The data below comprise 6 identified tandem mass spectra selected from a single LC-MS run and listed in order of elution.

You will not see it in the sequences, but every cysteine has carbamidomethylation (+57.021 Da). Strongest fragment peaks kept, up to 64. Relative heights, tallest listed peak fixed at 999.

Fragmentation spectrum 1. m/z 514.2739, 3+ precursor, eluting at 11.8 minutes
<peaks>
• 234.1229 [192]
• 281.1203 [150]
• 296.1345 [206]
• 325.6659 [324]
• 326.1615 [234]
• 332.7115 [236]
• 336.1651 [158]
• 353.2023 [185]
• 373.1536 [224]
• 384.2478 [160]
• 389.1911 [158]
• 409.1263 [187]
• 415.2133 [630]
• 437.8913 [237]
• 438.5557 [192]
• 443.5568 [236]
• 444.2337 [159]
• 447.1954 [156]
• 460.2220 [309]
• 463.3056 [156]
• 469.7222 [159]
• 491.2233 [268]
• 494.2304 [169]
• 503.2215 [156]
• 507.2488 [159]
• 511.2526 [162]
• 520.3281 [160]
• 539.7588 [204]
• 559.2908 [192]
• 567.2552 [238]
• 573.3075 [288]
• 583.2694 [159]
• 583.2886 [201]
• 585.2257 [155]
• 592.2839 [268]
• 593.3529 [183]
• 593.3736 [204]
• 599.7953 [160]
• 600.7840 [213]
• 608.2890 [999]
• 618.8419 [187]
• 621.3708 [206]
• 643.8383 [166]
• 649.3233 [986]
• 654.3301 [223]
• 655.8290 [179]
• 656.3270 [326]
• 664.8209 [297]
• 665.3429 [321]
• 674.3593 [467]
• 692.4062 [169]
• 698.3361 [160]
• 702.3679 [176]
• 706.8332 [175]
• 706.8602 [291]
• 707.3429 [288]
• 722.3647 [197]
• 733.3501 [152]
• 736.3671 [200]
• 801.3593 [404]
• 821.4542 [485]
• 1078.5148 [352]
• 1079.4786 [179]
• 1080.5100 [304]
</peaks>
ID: LVLHGTAEAPHHMK
Confidence: almost certain, 99%
Elemental formula: C68H109N21O18S | Calculated monoisotopic mass: 1539.7980 Da | Observed mass: 1539.800 Da | Residues whose order the peaks leave open: L1-V2, P10-H11, H12-K14
Marked peaks:
<peaks>
• 234.1229 [192] n/a
• 281.1203 [150] n/a
• 296.1345 [206] int HGT
• 325.6659 [324] n/a
• 326.1615 [234] n/a
• 332.7115 [236] n/a
• 336.1651 [158] n/a
• 353.2023 [185] n/a
• 373.1536 [224] n/a
• 384.2478 [160] n/a
• 389.1911 [158] n/a
• 409.1263 [187] n/a
• 415.2133 [630] y3
• 437.8913 [237] n/a
• 438.5557 [192] n/a
• 443.5568 [236] y12+++
• 444.2337 [159] n/a
• 447.1954 [156] n/a
• 460.2220 [309] n/a
• 463.3056 [156] b4
• 469.7222 [159] n/a
• 491.2233 [268] n/a
• 494.2304 [169] n/a
• 503.2215 [156] int PHHM
• 507.2488 [159] n/a
• 511.2526 [162] y9++
• 520.3281 [160] b5
• 539.7588 [204] y10++
• 559.2908 [192] n/a
• 567.2552 [238] n/a
• 573.3075 [288] n/a
• 583.2694 [159] n/a
• 583.2886 [201] n/a
• 585.2257 [155] n/a
• 592.2839 [268] n/a
• 593.3529 [183] n/a
• 593.3736 [204] n/a
• 599.7953 [160] n/a
• 600.7840 [213] n/a
• 608.2890 [999] y11++
• 618.8419 [187] n/a
• 621.3708 [206] b6
• 643.8383 [166] n/a
• 649.3233 [986] y5
• 654.3301 [223] n/a
• 655.8290 [179] y12-H2O++
• 656.3270 [326] y12-NH3++
• 664.8209 [297] y12++
• 665.3429 [321] n/a
• 674.3593 [467] n/a
• 692.4062 [169] b7
• 698.3361 [160] n/a
• 702.3679 [176] n/a
• 706.8332 [175] n/a
• 706.8602 [291] n/a
• 707.3429 [288] n/a
• 722.3647 [197] n/a
• 733.3501 [152] n/a
• 736.3671 [200] n/a
• 801.3593 [404] n/a
• 821.4542 [485] b8
• 1078.5148 [352] y10
• 1079.4786 [179] n/a
• 1080.5100 [304] n/a
</peaks>

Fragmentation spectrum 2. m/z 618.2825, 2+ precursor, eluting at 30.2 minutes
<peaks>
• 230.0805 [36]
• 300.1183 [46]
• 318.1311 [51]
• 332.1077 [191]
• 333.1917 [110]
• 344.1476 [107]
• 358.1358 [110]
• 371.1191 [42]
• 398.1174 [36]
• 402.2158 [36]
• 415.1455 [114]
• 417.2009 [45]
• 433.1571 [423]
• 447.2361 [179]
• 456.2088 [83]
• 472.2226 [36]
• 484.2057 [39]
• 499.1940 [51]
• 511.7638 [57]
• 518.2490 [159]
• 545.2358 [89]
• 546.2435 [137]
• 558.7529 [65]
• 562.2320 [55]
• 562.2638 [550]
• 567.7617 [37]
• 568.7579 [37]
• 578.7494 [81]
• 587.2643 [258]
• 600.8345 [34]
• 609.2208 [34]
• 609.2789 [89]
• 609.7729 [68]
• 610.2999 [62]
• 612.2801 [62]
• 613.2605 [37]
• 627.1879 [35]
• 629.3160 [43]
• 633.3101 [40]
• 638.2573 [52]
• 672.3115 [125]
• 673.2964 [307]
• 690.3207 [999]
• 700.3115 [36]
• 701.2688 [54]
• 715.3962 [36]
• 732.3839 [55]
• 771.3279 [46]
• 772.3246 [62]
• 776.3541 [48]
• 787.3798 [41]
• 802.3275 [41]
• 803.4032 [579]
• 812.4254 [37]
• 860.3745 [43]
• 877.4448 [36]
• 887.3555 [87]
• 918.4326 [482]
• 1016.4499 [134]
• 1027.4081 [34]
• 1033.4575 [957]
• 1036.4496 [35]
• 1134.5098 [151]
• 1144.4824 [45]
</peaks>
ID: TTDDIQDNWK
Confidence: almost certain, 99%
Elemental formula: C52H78N14O21 | Calculated monoisotopic mass: 1234.5466 Da | Observed mass: 1234.550 Da | Residues whose order the peaks leave open: W9-K10
Marked peaks:
<peaks>
• 230.0805 [36] n/a
• 300.1183 [46] b3-H2O
• 318.1311 [51] b3
• 332.1077 [191] int TDD
• 333.1917 [110] y2
• 344.1476 [107] int DDI
• 358.1358 [110] int QDN
• 371.1191 [42] n/a
• 398.1174 [36] n/a
• 402.2158 [36] n/a
• 415.1455 [114] b4-H2O
• 417.2009 [45] n/a
• 433.1571 [423] b4
• 447.2361 [179] y3
• 456.2088 [83] n/a
• 472.2226 [36] n/a
• 484.2057 [39] n/a
• 499.1940 [51] n/a
• 511.7638 [57] n/a
• 518.2490 [159] a5
• 545.2358 [89] y4-NH3
• 546.2435 [137] b5
• 558.7529 [65] y9-H2O++
• 562.2320 [55] n/a
• 562.2638 [550] y4
• 567.7617 [37] y9++
• 568.7579 [37] n/a
• 578.7494 [81] n/a
• 587.2643 [258] n/a
• 600.8345 [34] n/a
• 609.2208 [34] n/a
• 609.2789 [89] parent-H2O++
• 609.7729 [68] parent-NH3++
• 610.2999 [62] n/a
• 612.2801 [62] n/a
• 613.2605 [37] n/a
• 627.1879 [35] n/a
• 629.3160 [43] n/a
• 633.3101 [40] n/a
• 638.2573 [52] n/a
• 672.3115 [125] y5-H2O
• 673.2964 [307] y5-NH3
• 690.3207 [999] y5
• 700.3115 [36] n/a
• 701.2688 [54] n/a
• 715.3962 [36] n/a
• 732.3839 [55] n/a
• 771.3279 [46] b7-H2O
• 772.3246 [62] n/a
• 776.3541 [48] n/a
• 787.3798 [41] n/a
• 802.3275 [41] n/a
• 803.4032 [579] y6
• 812.4254 [37] n/a
• 860.3745 [43] n/a
• 877.4448 [36] n/a
• 887.3555 [87] n/a
• 918.4326 [482] y7
• 1016.4499 [134] n/a
• 1027.4081 [34] n/a
• 1033.4575 [957] y8
• 1036.4496 [35] n/a
• 1134.5098 [151] y9
• 1144.4824 [45] n/a
</peaks>

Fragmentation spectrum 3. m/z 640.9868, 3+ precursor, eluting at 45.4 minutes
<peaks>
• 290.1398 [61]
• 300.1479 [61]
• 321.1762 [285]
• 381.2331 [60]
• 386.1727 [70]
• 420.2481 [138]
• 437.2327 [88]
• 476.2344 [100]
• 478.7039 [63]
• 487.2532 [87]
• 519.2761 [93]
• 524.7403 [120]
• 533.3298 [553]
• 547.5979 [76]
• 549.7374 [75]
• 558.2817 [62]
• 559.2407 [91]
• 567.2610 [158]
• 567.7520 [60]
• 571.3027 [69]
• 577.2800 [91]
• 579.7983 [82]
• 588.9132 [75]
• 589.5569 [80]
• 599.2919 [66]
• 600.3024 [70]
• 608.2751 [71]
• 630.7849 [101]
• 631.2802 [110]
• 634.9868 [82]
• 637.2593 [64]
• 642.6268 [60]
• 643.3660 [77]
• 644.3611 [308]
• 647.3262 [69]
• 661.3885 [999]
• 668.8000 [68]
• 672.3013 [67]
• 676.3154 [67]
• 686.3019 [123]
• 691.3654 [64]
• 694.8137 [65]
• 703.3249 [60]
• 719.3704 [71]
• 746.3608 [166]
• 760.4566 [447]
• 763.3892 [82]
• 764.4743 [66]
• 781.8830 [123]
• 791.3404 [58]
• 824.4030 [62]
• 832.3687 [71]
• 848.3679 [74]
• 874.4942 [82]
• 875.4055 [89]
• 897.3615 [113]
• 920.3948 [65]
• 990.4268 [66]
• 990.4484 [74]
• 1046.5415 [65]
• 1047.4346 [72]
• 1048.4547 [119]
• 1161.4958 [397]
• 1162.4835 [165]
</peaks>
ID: AQVHYFEDGNVQLVSSK
Confidence: almost certain, 99%
Elemental formula: C85H129N23O28 | Calculated monoisotopic mass: 1919.9377 Da | Observed mass: 1919.939 Da | Residues whose order the peaks leave open: A1-Y5, S15-K17
Marked peaks:
<peaks>
• 290.1398 [61] n/a
• 300.1479 [61] b5++
• 321.1762 [285] y3
• 381.2331 [60] n/a
• 386.1727 [70] n/a
• 420.2481 [138] y4
• 437.2327 [88] n/a
• 476.2344 [100] n/a
• 478.7039 [63] n/a
• 487.2532 [87] n/a
• 519.2761 [93] n/a
• 524.7403 [120] n/a
• 533.3298 [553] y5
• 547.5979 [76] n/a
• 549.7374 [75] n/a
• 558.2817 [62] n/a
• 559.2407 [91] n/a
• 567.2610 [158] n/a
• 567.7520 [60] n/a
• 571.3027 [69] n/a
• 577.2800 [91] n/a
• 579.7983 [82] n/a
• 588.9132 [75] n/a
• 589.5569 [80] n/a
• 599.2919 [66] b5
• 600.3024 [70] n/a
• 608.2751 [71] n/a
• 630.7849 [101] b11++
• 631.2802 [110] n/a
• 634.9868 [82] parent-H2O+++
• 637.2593 [64] n/a
• 642.6268 [60] n/a
• 643.3660 [77] y6-H2O
• 644.3611 [308] y6-NH3
• 647.3262 [69] n/a
• 661.3885 [999] y6
• 668.8000 [68] n/a
• 672.3013 [67] n/a
• 676.3154 [67] n/a
• 686.3019 [123] b12-NH3++
• 691.3654 [64] n/a
• 694.8137 [65] b12++
• 703.3249 [60] n/a
• 719.3704 [71] n/a
• 746.3608 [166] b6
• 760.4566 [447] y7
• 763.3892 [82] n/a
• 764.4743 [66] n/a
• 781.8830 [123] n/a
• 791.3404 [58] n/a
• 824.4030 [62] n/a
• 832.3687 [71] n/a
• 848.3679 [74] n/a
• 874.4942 [82] y8
• 875.4055 [89] b7
• 897.3615 [113] n/a
• 920.3948 [65] n/a
• 990.4268 [66] b8
• 990.4484 [74] n/a
• 1046.5415 [65] y10
• 1047.4346 [72] b9
• 1048.4547 [119] n/a
• 1161.4958 [397] b10
• 1162.4835 [165] n/a
</peaks>

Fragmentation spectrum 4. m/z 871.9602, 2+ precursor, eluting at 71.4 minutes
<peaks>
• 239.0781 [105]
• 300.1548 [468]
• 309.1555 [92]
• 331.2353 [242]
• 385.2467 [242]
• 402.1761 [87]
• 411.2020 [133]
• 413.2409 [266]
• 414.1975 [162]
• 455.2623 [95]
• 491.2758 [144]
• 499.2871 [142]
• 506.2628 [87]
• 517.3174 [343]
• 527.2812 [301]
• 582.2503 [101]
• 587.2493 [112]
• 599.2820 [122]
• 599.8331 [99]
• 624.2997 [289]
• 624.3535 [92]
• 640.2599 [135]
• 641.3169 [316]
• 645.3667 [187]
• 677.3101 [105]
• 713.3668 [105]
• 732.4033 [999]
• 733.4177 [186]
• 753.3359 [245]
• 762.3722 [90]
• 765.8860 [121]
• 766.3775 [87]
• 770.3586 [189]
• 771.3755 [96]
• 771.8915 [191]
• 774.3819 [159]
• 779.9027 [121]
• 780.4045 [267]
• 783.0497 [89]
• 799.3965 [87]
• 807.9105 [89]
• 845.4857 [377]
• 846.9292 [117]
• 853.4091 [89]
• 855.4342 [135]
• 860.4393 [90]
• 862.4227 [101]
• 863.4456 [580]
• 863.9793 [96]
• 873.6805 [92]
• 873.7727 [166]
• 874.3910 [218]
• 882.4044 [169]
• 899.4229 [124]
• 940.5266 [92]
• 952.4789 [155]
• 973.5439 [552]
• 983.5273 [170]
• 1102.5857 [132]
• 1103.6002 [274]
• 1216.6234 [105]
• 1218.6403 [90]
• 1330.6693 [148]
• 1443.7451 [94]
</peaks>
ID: IADLNNEQLSQWLAK
Confidence: almost certain, 99%
Elemental formula: C77H123N21O25 | Calculated monoisotopic mass: 1741.8999 Da | Observed mass: 1741.906 Da | Residues whose order the peaks leave open: I1-A2, L13-K15
Marked peaks:
<peaks>
• 239.0781 [105] n/a
• 300.1548 [468] b3
• 309.1555 [92] n/a
• 331.2353 [242] y3
• 385.2467 [242] a4
• 402.1761 [87] int SQW
• 411.2020 [133] n/a
• 413.2409 [266] b4
• 414.1975 [162] int ADLN
• 455.2623 [95] n/a
• 491.2758 [144] n/a
• 499.2871 [142] a5
• 506.2628 [87] n/a
• 517.3174 [343] y4
• 527.2812 [301] b5
• 582.2503 [101] n/a
• 587.2493 [112] n/a
• 599.2820 [122] n/a
• 599.8331 [99] n/a
• 624.2997 [289] b6-NH3
• 624.3535 [92] n/a
• 640.2599 [135] n/a
• 641.3169 [316] b6
• 645.3667 [187] y5
• 677.3101 [105] n/a
• 713.3668 [105] y12-H2O++
• 732.4033 [999] y6
• 733.4177 [186] n/a
• 753.3359 [245] b7-NH3
• 762.3722 [90] n/a
• 765.8860 [121] n/a
• 766.3775 [87] n/a
• 770.3586 [189] b7
• 771.3755 [96] y13-NH3++
• 771.8915 [191] n/a
• 774.3819 [159] n/a
• 779.9027 [121] y13++
• 780.4045 [267] n/a
• 783.0497 [89] n/a
• 799.3965 [87] n/a
• 807.9105 [89] n/a
• 845.4857 [377] y7
• 846.9292 [117] n/a
• 853.4091 [89] n/a
• 855.4342 [135] n/a
• 860.4393 [90] n/a
• 862.4227 [101] n/a
• 863.4456 [580] parent-NH3++
• 863.9793 [96] n/a
• 873.6805 [92] n/a
• 873.7727 [166] n/a
• 874.3910 [218] n/a
• 882.4044 [169] n/a
• 899.4229 [124] n/a
• 940.5266 [92] n/a
• 952.4789 [155] n/a
• 973.5439 [552] y8
• 983.5273 [170] n/a
• 1102.5857 [132] y9
• 1103.6002 [274] n/a
• 1216.6234 [105] y10
• 1218.6403 [90] n/a
• 1330.6693 [148] y11
• 1443.7451 [94] y12
</peaks>

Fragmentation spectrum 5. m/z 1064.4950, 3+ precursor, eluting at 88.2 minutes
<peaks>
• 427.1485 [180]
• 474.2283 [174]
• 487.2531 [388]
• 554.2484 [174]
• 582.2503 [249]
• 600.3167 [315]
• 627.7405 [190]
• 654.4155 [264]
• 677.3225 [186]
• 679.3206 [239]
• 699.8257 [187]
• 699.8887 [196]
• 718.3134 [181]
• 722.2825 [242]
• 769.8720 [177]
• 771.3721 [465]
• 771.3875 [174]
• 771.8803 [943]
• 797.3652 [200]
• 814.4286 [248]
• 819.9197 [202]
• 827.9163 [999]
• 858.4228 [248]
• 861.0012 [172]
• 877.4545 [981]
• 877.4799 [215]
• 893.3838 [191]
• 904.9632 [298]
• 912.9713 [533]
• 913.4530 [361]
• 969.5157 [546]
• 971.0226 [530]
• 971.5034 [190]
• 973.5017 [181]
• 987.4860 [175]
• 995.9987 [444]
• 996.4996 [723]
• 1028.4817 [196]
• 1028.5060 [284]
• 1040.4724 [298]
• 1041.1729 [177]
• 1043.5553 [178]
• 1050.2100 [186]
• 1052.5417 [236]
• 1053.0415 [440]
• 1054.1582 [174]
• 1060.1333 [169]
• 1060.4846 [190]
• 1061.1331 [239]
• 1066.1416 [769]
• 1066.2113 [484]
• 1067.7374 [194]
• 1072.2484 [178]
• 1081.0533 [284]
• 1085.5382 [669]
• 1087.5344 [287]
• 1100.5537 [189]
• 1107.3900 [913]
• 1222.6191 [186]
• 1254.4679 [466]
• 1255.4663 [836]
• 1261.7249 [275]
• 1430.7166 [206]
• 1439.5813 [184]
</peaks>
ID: KVLDVVENSNQEDALVALFDCDYDYEK
Confidence: highly likely, 90%
Elemental formula: C139H211N33O51S | Calculated monoisotopic mass: 3190.4652 Da | Observed mass: 3190.463 Da | Residues whose order the peaks leave open: K1-V6, E7-A14, C21-Y23, D24-K27
Marked peaks:
<peaks>
• 427.1485 [180] n/a
• 474.2283 [174] n/a
• 487.2531 [388] n/a
• 554.2484 [174] y4
• 582.2503 [249] n/a
• 600.3167 [315] n/a
• 627.7405 [190] y9++
• 654.4155 [264] b6
• 677.3225 [186] n/a
• 679.3206 [239] n/a
• 699.8257 [187] n/a
• 699.8887 [196] n/a
• 718.3134 [181] n/a
• 722.2825 [242] n/a
• 769.8720 [177] n/a
• 771.3721 [465] b14++
• 771.3875 [174] n/a
• 771.8803 [943] n/a
• 797.3652 [200] n/a
• 814.4286 [248] n/a
• 819.9197 [202] n/a
• 827.9163 [999] b15++
• 858.4228 [248] n/a
• 861.0012 [172] n/a
• 877.4545 [981] b16++
• 877.4799 [215] n/a
• 893.3838 [191] n/a
• 904.9632 [298] n/a
• 912.9713 [533] b17++
• 913.4530 [361] n/a
• 969.5157 [546] b18++
• 971.0226 [530] n/a
• 971.5034 [190] n/a
• 973.5017 [181] n/a
• 987.4860 [175] n/a
• 995.9987 [444] n/a
• 996.4996 [723] n/a
• 1028.4817 [196] n/a
• 1028.5060 [284] n/a
• 1040.4724 [298] n/a
• 1041.1729 [177] n/a
• 1043.5553 [178] n/a
• 1050.2100 [186] n/a
• 1052.5417 [236] n/a
• 1053.0415 [440] n/a
• 1054.1582 [174] n/a
• 1060.1333 [169] n/a
• 1060.4846 [190] n/a
• 1061.1331 [239] n/a
• 1066.1416 [769] n/a
• 1066.2113 [484] n/a
• 1067.7374 [194] n/a
• 1072.2484 [178] n/a
• 1081.0533 [284] n/a
• 1085.5382 [669] n/a
• 1087.5344 [287] n/a
• 1100.5537 [189] b20++
• 1107.3900 [913] y8
• 1222.6191 [186] n/a
• 1254.4679 [466] y9
• 1255.4663 [836] n/a
• 1261.7249 [275] n/a
• 1430.7166 [206] n/a
• 1439.5813 [184] n/a
</peaks>

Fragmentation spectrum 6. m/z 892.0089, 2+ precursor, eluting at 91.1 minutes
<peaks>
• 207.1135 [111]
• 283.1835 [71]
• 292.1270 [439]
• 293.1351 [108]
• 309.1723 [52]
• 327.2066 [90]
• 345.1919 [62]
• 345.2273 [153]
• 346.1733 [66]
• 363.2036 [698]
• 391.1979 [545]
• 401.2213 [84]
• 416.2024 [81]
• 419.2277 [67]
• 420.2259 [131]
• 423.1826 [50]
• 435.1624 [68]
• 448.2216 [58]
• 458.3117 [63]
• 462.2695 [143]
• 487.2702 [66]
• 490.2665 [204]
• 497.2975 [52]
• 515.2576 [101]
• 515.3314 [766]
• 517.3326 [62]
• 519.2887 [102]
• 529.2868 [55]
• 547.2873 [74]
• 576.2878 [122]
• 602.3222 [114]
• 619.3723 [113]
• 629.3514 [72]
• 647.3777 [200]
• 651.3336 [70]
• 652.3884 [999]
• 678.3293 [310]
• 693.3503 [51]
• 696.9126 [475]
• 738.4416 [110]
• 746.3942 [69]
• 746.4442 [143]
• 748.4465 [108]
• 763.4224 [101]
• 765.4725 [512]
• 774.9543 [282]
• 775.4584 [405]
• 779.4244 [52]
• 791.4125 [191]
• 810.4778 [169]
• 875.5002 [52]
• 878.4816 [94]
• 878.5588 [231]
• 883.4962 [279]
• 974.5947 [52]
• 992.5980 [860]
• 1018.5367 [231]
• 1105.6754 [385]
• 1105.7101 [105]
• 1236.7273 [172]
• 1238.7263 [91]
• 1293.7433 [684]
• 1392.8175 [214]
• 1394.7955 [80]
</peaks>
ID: YAGVVGMINILHGLGLR
Confidence: almost certain, 99%
Elemental formula: C81H135N23O20S | Calculated monoisotopic mass: 1781.9974 Da | Observed mass: 1782.003 Da | Residues whose order the peaks leave open: G15-R17
Marked peaks:
<peaks>
• 207.1135 [111] a2
• 283.1835 [71] n/a
• 292.1270 [439] b3
• 293.1351 [108] n/a
• 309.1723 [52] n/a
• 327.2066 [90] n/a
• 345.1919 [62] n/a
• 345.2273 [153] y3
• 346.1733 [66] n/a
• 363.2036 [698] a4
• 391.1979 [545] b4
• 401.2213 [84] int VGMI
• 416.2024 [81] n/a
• 419.2277 [67] n/a
• 420.2259 [131] n/a
• 423.1826 [50] n/a
• 435.1624 [68] n/a
• 448.2216 [58] n/a
• 458.3117 [63] y4
• 462.2695 [143] a5
• 487.2702 [66] n/a
• 490.2665 [204] b5
• 497.2975 [52] n/a
• 515.2576 [101] n/a
• 515.3314 [766] y5
• 517.3326 [62] n/a
• 519.2887 [102] n/a
• 529.2868 [55] n/a
• 547.2873 [74] b6
• 576.2878 [122] n/a
• 602.3222 [114] n/a
• 619.3723 [113] n/a
• 629.3514 [72] n/a
• 647.3777 [200] y12++
• 651.3336 [70] n/a
• 652.3884 [999] y6
• 678.3293 [310] b7
• 693.3503 [51] n/a
• 696.9126 [475] y13++
• 738.4416 [110] n/a
• 746.3942 [69] n/a
• 746.4442 [143] y14++
• 748.4465 [108] y7-NH3
• 763.4224 [101] a8
• 765.4725 [512] y7
• 774.9543 [282] y15++
• 775.4584 [405] y15++ 13C
• 779.4244 [52] n/a
• 791.4125 [191] b8
• 810.4778 [169] y16++
• 875.5002 [52] n/a
• 878.4816 [94] n/a
• 878.5588 [231] y8
• 883.4962 [279] parent-NH3++
• 974.5947 [52] n/a
• 992.5980 [860] y9
• 1018.5367 [231] b10
• 1105.6754 [385] y10
• 1105.7101 [105] n/a
• 1236.7273 [172] y11
• 1238.7263 [91] n/a
• 1293.7433 [684] y12
• 1392.8175 [214] y13
• 1394.7955 [80] n/a
</peaks>

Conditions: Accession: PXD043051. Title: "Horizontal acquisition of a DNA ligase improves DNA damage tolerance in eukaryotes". Sample source (organism): Adineta vaga. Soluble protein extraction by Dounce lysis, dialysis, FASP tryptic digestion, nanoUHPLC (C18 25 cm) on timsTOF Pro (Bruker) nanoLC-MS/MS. Experimental condition: material: whole animal soluble protein extract. Protease: trypsin. Analysis was carried out on timsTOF Pro.